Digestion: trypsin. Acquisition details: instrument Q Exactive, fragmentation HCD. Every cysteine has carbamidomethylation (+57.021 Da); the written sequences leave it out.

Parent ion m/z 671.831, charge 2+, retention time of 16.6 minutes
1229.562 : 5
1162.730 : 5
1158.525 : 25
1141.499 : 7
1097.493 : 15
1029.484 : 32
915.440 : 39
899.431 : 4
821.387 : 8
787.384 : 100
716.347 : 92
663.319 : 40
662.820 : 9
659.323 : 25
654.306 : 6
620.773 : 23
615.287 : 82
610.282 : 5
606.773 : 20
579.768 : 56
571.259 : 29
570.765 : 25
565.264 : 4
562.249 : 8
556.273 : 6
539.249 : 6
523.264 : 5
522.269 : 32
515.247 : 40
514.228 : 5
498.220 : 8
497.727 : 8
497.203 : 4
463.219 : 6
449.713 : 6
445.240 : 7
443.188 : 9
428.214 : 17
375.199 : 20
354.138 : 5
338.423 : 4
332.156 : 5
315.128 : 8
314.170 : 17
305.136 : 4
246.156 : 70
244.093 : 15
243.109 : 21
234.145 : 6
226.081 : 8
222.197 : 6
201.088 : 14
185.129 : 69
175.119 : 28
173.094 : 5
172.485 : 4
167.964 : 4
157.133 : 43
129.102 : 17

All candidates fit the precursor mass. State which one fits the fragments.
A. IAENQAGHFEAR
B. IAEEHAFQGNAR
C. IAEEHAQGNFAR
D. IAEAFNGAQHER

A, namely IAENQAGHFEAR.

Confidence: secure
Ion assignments: 175.119 -> y1, 246.156 -> y2, 375.199 -> y3, 522.269 -> y4, 659.323 -> y5, 716.347 -> y6, 787.384 -> y7, 915.440 -> y8, 1029.484 -> y9, 515.247 -> y9++, 1158.525 -> y10, 579.768 -> y10++, 1229.562 -> y11, 615.287 -> y11++, 185.129 -> b2, 314.170 -> b3, 428.214 -> b4, 556.273 -> b5, 821.387 -> b8, 1097.493 -> b10, 449.713 -> y8-NH3++, 1141.499 -> y10-NH3, 570.765 -> y10-H2O++, 571.259 -> y10-NH3++, 606.773 -> y11-NH3++, 539.249 -> b5-NH3, 610.282 -> b6-NH3, 157.133 -> a2, 662.820 -> prec-H2O++, 663.319 -> prec-NH3++, 173.094 -> AE-CO internal, 201.088 -> AE internal, 226.081 -> EN-H2O internal, 243.109 -> NQ internal, 244.093 -> EN internal, 315.128 -> AEN internal, 443.188 -> AENQ internal